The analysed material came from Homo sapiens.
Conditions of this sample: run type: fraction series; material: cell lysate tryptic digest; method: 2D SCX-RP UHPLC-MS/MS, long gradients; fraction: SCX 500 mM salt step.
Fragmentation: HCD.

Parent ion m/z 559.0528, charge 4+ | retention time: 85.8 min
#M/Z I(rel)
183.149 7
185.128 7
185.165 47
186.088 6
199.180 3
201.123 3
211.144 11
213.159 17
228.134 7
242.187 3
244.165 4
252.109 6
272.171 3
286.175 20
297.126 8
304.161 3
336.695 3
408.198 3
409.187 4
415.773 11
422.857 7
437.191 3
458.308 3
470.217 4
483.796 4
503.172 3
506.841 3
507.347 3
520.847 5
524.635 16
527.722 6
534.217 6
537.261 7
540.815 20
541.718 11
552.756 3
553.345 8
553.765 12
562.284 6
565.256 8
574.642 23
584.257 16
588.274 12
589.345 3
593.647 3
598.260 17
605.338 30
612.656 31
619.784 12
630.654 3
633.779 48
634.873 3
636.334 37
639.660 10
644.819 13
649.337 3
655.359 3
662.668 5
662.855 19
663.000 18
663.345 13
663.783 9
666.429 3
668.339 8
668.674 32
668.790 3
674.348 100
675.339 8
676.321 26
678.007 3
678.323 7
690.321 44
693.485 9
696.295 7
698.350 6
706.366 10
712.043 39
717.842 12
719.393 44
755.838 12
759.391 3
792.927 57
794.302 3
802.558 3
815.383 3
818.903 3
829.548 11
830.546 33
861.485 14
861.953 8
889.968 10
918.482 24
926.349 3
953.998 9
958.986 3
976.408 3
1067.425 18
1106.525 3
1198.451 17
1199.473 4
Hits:
1. VLNAGGHFIDENGSRLPAIPR (prob. 0.99)
Molecular formula: C98H157N31O29 | Precursor error: +2.6 ppm | Matched intensity: 46% | Bond coverage: 15 of 20 | From protein: UDP-N-acetylhexosamine pyrophosphorylase (UAP1, Q16222) | Position in protein: 433-453 | Precursor neutral mass: 2232.182 Da | Residues whose order the peaks leave open: G13-R15, P17-I19, P20-R21
Assignments: 183.15: int. LP-CO, 185.13: int. AI, 185.17: a2, 186.09: int. NA, 211.14: int. LP, 213.16: b2, 228.13: int. LN, 252.11: int. GGH, 272.17: y2, 483.80: y9^2+, 540.82: y10^2+, 553.35: y5, 574.64: y15^3+, 593.65: y16^3+, 605.34: y11^2+, 612.66: y17^3+, 636.33: y18^3+, 649.34: b7, 662.86: y12^2+, 666.43: y6, 674.35: y19^3+, 712.04: y20^3+, 719.39: y13^2+, 792.93: y14^2+, 889.97: y16^2+, 918.48: y17^2+, 954.00: y18^2+